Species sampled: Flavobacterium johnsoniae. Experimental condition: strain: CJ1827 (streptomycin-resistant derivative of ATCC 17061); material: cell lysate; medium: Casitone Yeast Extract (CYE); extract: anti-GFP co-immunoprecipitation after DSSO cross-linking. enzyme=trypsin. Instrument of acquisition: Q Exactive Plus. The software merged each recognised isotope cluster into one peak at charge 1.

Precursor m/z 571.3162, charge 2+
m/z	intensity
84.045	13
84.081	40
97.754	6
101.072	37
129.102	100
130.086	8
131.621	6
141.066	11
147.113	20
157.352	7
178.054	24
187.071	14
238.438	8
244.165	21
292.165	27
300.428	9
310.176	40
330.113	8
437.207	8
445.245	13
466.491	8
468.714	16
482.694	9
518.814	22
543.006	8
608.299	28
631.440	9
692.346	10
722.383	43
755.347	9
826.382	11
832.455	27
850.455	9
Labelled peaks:
147.113 y1
310.176 y2
292.165 b2
832.455 b7
129.102 y1-H2O
130.086 y1-NH3
84.081 immonium K-NH3
Interpretation: KYKPISDYK 99%
Error: -0.1 ppm
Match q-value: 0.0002
Precursor neutral mass: 1140.618 Da